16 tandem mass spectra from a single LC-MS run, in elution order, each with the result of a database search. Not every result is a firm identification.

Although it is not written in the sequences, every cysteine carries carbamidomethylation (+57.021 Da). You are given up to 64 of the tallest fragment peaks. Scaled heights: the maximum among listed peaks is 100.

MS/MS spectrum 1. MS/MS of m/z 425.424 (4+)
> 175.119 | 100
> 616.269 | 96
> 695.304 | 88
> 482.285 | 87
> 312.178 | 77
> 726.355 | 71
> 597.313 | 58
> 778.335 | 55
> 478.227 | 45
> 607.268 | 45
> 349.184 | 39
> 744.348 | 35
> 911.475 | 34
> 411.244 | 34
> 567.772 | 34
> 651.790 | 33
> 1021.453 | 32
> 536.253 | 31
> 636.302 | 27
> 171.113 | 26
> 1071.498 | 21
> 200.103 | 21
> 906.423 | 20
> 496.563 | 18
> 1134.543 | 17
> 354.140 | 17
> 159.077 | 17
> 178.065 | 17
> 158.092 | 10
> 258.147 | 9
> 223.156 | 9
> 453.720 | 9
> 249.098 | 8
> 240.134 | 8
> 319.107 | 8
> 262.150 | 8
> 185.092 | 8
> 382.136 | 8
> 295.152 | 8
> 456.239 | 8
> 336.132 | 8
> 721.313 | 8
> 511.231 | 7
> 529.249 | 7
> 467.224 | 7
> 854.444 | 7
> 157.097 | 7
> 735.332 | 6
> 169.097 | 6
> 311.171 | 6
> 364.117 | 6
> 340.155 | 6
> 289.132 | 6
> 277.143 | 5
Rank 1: no reliable match
Neutral mass: 1697.667 Da

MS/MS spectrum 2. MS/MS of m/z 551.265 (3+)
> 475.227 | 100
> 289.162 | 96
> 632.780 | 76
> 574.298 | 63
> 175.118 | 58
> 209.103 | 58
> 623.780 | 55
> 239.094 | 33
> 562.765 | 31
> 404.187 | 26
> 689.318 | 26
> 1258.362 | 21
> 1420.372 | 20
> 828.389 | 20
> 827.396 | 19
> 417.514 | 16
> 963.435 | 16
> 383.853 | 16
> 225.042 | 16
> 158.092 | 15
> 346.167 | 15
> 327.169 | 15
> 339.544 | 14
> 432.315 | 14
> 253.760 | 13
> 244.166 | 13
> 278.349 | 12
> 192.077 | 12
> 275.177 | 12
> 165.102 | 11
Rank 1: no confident match
Neutral mass: 1650.773 Da

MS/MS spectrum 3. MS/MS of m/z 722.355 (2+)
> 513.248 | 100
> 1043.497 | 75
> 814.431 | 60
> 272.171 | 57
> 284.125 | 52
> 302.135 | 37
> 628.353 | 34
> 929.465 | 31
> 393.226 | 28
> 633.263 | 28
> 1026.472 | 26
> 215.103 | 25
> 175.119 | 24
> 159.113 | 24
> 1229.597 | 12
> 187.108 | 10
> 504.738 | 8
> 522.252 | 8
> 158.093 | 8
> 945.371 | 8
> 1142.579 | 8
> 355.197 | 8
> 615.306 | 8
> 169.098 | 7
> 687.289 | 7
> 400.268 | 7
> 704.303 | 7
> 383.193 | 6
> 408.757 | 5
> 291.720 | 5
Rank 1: VDSVNDWNNKPR
Confidence in the match: 0.99
Matched intensity: 81%
Neutral mass: 1442.695 Da
Fragment annotation:
y1-NH3: 158.093
y1: 175.119
a2: 187.108
b2: 215.103
y2: 272.171
b3-H2O: 284.125
b3: 302.135
b4-H2O: 383.193
y3: 400.268
y8-H2O++: 513.248
y8++: 522.252
y10++: 615.306
y5: 628.353
y6: 814.431
y7: 929.465
y8-NH3: 1026.472
y8: 1043.497
y9: 1142.579
y10: 1229.597

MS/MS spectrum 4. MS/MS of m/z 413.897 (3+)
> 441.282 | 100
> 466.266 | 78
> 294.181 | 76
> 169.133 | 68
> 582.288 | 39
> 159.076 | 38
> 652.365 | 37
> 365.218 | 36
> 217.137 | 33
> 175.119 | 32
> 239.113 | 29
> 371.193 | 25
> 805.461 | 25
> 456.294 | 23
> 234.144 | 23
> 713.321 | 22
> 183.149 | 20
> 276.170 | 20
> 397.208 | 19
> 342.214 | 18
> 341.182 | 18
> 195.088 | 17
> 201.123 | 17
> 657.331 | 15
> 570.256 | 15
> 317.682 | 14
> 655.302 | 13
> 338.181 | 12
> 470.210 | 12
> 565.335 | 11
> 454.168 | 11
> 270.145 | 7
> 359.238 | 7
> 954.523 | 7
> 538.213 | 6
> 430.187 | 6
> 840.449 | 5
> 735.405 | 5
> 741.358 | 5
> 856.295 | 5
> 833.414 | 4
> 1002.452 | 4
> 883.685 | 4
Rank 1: KVGGVM[+15.9949]SVTAFK
Confidence in the match: 0.99
Matched intensity: 43%
Neutral mass: 1238.669 Da
Fragment annotation:
VT internal: 201.123
y2-H2O: 276.170
y2: 294.181
y6-H2O++: 317.682
b7++: 338.181
b4: 342.214
y3: 365.218
b5: 441.282
y4: 466.266
y5: 565.335
y6: 652.365
y7-CH4SO: 735.405

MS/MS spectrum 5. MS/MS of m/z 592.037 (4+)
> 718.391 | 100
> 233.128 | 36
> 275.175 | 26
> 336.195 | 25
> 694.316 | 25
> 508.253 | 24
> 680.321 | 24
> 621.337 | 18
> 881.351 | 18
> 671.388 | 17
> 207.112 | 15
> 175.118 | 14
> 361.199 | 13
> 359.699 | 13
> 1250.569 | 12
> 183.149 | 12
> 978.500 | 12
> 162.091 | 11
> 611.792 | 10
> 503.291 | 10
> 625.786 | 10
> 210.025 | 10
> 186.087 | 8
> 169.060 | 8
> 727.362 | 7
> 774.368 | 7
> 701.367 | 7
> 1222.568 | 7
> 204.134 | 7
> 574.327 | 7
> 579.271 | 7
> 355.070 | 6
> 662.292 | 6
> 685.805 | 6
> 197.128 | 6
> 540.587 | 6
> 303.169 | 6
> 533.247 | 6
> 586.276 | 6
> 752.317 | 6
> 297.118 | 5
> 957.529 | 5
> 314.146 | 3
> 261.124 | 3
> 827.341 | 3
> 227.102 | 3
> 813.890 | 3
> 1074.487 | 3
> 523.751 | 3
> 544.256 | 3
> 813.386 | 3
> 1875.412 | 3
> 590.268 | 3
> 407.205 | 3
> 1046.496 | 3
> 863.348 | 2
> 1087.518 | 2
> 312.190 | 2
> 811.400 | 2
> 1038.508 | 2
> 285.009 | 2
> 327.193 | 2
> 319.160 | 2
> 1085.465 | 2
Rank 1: GQQYHRPYGYHPYPLTMTR
Confidence in the match: 0.99
Matched intensity: 51%
Neutral mass: 2364.119 Da
Fragment annotation:
b2-NH3: 169.060
y1: 175.118
b2: 186.087
PY-CO internal: 233.128
PY internal: 261.124
b3-NH3: 297.118
PLT internal: 312.190
b3: 314.146
y6++: 359.699
y3: 407.205
y4: 508.253
b9++: 544.256
y5: 621.337
b10++: 625.786
b11-NH3++: 685.805
b11++: 694.316
y6-NH3: 701.367
y6: 718.391
y17+++: 727.362
y8: 978.500
a10: 1222.568
b10: 1250.569

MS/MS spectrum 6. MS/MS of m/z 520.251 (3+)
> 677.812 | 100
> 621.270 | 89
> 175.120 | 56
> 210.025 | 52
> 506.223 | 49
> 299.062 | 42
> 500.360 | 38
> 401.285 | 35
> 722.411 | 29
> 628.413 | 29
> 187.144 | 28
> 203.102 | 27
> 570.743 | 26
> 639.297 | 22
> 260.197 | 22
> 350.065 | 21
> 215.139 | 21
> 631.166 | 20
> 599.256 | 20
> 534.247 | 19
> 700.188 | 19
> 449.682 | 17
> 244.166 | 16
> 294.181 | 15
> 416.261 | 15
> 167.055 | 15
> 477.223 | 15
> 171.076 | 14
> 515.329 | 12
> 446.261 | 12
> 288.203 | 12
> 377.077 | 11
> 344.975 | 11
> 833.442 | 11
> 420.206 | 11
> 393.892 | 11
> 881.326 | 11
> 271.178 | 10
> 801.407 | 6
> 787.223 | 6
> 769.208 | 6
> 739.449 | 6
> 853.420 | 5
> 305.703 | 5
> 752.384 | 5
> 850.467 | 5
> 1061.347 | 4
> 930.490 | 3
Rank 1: none found
Neutral mass: 1557.731 Da

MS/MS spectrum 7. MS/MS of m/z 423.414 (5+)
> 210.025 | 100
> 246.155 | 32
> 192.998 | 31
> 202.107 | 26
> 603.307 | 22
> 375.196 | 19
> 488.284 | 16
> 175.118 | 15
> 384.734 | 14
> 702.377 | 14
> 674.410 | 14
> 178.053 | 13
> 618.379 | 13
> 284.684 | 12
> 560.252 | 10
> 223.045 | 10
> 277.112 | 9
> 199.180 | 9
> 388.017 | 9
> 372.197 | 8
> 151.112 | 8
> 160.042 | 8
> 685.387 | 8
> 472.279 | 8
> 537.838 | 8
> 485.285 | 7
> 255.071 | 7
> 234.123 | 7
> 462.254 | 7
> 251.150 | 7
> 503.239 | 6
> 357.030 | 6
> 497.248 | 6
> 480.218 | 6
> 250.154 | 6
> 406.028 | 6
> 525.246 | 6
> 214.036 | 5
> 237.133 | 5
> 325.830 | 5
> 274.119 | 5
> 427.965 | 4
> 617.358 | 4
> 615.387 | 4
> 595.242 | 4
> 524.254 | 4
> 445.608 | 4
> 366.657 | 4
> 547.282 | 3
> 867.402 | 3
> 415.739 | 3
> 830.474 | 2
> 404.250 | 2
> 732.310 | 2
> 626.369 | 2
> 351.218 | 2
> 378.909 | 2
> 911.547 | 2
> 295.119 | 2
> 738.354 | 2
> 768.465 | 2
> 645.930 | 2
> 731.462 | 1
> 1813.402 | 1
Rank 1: QYLHVQDHDFKVDLEAR
Confidence in the match: 0.90
Matched intensity: 26%
Neutral mass: 2112.034 Da
Fragment annotation:
y1: 175.118
y2: 246.155
b2-H2O: 274.119
y3: 375.196
y7++: 415.739
HVQD internal: 480.218
y4: 488.284
b4-H2O: 524.254
b4-NH3: 525.246
b9-NH3++: 560.252
y5: 603.307
y6: 702.377
y7: 830.474
b7-NH3: 867.402

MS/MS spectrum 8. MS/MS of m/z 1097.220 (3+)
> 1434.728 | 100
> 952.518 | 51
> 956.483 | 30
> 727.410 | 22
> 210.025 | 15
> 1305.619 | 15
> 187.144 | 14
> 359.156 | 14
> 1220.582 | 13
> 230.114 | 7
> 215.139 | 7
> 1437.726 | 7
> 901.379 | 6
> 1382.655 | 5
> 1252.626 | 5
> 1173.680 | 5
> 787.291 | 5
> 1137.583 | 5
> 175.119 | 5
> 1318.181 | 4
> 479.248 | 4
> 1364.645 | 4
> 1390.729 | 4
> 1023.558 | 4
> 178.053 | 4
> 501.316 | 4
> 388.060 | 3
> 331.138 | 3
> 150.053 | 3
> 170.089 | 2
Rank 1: unassigned
Neutral mass: 3288.638 Da

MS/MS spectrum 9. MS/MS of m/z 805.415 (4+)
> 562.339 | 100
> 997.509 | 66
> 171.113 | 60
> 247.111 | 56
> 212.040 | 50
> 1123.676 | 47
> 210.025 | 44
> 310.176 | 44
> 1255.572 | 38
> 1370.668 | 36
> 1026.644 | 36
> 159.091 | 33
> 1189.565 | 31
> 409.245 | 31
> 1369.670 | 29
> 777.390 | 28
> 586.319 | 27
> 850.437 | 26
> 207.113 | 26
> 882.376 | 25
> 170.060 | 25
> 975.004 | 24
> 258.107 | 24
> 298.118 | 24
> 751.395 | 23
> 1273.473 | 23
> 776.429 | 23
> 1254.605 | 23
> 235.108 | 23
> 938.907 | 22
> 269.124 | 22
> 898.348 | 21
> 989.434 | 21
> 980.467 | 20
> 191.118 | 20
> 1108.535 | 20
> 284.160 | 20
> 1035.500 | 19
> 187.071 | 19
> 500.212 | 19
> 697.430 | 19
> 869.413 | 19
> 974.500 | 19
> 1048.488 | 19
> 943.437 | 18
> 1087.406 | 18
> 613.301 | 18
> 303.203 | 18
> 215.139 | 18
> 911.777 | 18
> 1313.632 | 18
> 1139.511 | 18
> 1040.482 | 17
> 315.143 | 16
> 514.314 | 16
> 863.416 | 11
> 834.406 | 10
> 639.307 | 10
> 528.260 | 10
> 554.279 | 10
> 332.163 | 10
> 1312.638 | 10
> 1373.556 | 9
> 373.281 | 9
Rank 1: NPGNFGDKNTLICHVSGFHPPDISIQLLK
Confidence in the match: 0.60
Neutral mass: 3217.631 Da
Fragment annotation:
b3: 269.124
y3: 373.281
y10++: 562.339
y14++: 776.429
b15++: 834.406
b16-NH3++: 869.413
y17++: 974.500
y17++ isotope: 975.004
b19++: 1048.488
y10: 1123.676
b12-NH3: 1254.605

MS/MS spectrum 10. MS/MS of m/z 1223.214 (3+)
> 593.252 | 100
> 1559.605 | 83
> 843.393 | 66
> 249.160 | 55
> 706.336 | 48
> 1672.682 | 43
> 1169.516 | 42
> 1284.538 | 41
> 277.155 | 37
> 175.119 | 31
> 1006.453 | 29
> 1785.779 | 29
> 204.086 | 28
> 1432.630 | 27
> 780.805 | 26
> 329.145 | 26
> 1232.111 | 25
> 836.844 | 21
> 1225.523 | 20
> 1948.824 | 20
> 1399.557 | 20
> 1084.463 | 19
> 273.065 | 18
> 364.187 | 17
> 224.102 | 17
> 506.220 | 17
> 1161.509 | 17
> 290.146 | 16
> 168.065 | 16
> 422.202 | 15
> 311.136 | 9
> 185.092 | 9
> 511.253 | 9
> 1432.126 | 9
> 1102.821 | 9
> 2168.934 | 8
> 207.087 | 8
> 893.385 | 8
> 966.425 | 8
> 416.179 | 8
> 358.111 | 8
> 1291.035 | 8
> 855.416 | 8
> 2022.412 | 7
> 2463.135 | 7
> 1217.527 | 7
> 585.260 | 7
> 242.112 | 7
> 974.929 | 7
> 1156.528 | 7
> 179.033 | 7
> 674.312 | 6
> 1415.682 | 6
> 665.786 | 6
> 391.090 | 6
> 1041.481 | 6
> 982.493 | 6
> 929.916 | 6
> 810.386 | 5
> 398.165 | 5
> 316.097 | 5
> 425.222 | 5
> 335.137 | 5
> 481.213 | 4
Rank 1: LYSPSGSIGNLEEGDSLYLICDDYYHISSEDR
Confidence in the match: 0.98
Matched intensity: 74%
Neutral mass: 3666.620 Da
Fragment annotation:
y1: 175.119
SP internal: 185.092
PSG-H2O internal: 224.102
PSG internal: 242.112
a2: 249.160
b2: 277.155
y2: 290.146
SPSG internal: 329.145
b3: 364.187
CDD internal: 391.090
y7++: 422.202
y4: 506.220
y9++: 585.260
y5: 593.252
b7-H2O: 674.312
y6: 706.336
y13++: 836.844
y7: 843.393
y14++: 893.385
y15-NH3++: 966.425
y15++: 974.929
y8: 1006.453
y9: 1169.516
prec-NH3+++: 1217.527
y20++: 1225.523
y10: 1284.538
y11: 1399.557
y24++: 1432.126
y24++ isotope: 1432.630
y12: 1559.605
y13: 1672.682
y14: 1785.779
y15: 1948.824

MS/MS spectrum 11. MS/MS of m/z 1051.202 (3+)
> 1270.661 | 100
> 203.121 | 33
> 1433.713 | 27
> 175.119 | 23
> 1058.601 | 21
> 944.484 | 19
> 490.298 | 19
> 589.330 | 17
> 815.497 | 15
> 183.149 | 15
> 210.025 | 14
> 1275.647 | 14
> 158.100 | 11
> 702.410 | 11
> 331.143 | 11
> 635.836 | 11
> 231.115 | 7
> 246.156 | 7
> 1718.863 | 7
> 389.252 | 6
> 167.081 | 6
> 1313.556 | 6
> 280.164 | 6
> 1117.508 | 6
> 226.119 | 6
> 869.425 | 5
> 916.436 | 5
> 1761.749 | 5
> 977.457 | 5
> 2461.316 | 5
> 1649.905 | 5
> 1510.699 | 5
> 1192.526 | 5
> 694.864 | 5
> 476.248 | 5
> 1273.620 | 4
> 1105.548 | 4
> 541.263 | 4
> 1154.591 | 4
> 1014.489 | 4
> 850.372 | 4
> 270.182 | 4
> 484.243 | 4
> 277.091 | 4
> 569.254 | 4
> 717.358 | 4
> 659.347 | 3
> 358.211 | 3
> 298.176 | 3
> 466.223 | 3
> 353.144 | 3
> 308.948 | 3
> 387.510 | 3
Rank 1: KIGLSELFDSANLCGLYPDNELLLTEAR
Confidence in the match: 0.90
Matched intensity: 53%
Neutral mass: 3150.584 Da
Fragment annotation:
y1: 175.119
y2: 246.156
LCG internal: 331.143
y4: 476.248
PDNEL internal: 569.254
y5: 589.330
y11++: 635.836
b13++: 694.864
y6: 702.410
y12++: 717.358
y7: 815.497
y9: 1058.601
y11: 1270.661
b23-NH3++: 1273.620
b12: 1275.647
y12: 1433.713
b16: 1718.863

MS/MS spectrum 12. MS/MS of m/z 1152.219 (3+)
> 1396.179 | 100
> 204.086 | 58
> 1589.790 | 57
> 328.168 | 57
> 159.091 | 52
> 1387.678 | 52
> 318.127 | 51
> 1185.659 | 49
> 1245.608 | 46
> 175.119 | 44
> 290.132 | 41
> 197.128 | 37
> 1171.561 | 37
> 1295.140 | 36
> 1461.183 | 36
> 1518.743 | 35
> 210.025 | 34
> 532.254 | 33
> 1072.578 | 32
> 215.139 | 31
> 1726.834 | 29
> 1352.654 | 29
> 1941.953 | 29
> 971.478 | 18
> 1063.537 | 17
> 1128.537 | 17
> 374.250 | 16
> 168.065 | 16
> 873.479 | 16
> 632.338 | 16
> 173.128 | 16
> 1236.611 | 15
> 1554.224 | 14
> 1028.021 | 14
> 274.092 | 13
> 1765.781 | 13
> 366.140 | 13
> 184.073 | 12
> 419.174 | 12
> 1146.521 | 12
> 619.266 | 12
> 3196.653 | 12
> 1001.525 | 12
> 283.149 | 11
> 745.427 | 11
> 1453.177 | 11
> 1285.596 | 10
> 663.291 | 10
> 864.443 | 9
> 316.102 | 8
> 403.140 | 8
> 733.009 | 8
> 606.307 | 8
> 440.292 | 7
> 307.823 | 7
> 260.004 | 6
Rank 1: no confident match
Neutral mass: 3453.635 Da

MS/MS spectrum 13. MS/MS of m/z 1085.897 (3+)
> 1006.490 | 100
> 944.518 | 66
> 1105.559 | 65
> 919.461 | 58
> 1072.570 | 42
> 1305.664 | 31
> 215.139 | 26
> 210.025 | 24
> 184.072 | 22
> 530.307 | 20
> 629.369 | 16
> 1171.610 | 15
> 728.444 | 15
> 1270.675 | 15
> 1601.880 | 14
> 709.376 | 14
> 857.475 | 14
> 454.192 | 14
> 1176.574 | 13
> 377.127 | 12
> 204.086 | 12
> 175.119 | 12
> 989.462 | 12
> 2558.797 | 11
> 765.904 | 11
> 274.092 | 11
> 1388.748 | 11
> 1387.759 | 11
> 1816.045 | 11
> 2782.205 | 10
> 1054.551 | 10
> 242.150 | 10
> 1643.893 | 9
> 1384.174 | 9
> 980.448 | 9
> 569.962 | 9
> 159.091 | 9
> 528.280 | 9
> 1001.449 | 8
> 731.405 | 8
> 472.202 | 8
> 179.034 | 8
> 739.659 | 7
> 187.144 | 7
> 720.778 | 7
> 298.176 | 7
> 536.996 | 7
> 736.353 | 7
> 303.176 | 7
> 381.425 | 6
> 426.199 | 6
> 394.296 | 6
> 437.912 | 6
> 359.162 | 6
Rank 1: LRPLSYPQTDVFLICFSLVSPASFENVR
Confidence in the match: 0.90
Matched intensity: 38%
Neutral mass: 3254.669 Da
Fragment annotation:
y1: 175.119
PLS internal: 298.176
b12++: 709.376
y8: 919.461
y9-NH3: 989.462
y9: 1006.490
y10: 1105.559
b10: 1171.610
b11: 1270.675
y12: 1305.664
b14: 1643.893

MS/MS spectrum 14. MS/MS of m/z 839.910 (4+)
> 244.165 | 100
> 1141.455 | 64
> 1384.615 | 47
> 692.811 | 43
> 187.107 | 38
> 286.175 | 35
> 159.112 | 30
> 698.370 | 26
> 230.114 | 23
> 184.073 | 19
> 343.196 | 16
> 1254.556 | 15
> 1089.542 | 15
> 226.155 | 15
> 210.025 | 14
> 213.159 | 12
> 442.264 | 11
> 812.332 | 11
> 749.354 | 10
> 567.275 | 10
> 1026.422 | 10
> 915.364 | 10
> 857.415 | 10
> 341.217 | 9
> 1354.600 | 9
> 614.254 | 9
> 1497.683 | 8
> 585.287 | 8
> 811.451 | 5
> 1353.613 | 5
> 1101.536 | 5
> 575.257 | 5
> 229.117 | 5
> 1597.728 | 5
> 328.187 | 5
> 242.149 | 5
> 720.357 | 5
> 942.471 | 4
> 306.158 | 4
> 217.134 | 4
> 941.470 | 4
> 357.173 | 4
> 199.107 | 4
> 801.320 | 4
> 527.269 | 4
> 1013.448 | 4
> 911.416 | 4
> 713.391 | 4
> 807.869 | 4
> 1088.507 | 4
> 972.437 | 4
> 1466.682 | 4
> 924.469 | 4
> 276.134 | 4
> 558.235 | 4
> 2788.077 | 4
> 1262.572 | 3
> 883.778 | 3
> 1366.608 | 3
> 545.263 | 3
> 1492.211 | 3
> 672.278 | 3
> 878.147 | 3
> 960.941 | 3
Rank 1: SVVLDQANNFQAMTQLVIPEWDHFVDDPK
Confidence in the match: 0.90
Matched intensity: 58%
Neutral mass: 3355.611 Da
Fragment annotation:
a2: 159.112
b2: 187.107
VL internal: 213.159
y2-H2O: 226.155
LD internal: 229.117
TQ internal: 230.114
QL internal: 242.149
y2: 244.165
FQ internal: 276.134
b3: 286.175
VLD internal: 328.187
QLV internal: 341.217
TQL internal: 343.196
TQLV internal: 442.264
y11++: 692.811
y6: 720.357
y12++: 749.354
PEWDHF internal: 812.332
y7: 857.415
b9: 941.470
b9 isotope: 942.471
y8: 972.437
y11-H2O: 1366.608
y11: 1384.615

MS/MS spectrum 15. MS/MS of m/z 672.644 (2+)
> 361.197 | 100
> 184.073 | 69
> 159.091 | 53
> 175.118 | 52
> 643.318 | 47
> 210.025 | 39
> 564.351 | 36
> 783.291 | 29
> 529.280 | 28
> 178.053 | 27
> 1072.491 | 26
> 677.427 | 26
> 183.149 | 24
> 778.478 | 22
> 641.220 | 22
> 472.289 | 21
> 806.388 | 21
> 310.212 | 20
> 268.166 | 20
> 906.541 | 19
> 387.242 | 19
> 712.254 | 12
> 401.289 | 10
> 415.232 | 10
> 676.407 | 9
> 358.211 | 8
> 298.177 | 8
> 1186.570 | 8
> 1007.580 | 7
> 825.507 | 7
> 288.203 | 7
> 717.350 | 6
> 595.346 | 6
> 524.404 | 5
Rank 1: no confident match
Neutral mass: 1343.273 Da

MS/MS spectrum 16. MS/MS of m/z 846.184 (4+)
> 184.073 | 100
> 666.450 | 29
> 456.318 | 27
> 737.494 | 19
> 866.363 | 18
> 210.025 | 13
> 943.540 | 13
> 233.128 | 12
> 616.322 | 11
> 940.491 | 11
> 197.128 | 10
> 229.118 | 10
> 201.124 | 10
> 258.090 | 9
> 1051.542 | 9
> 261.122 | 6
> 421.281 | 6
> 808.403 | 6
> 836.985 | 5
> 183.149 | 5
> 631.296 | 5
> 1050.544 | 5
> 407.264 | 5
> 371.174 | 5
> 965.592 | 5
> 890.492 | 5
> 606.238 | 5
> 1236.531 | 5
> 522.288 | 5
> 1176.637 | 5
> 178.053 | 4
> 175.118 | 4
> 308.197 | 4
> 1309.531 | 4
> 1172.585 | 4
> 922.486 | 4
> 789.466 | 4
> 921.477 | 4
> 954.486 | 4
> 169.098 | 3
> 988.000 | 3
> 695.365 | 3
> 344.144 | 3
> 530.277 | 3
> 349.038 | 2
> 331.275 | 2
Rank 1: VEDFDPYPCLPYPPIIEEELEVAPLPVLK
Confidence in the match: 0.90
Matched intensity: 38%
Neutral mass: 3380.707 Da
Fragment annotation:
a2: 201.124
b2: 229.118
PPI internal: 308.197
b3: 344.144
PCL internal: 371.174
PLPV internal: 407.264
PPII internal: 421.281
y4: 456.318
b5: 606.238
y6: 666.450
y7: 737.494
b7: 866.363
y17++: 943.540
y9: 965.592
b10: 1236.531

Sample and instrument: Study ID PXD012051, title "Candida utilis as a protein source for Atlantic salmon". Material from Salmo salar was analysed. Protease: trypsin. Measured on Q Exactive.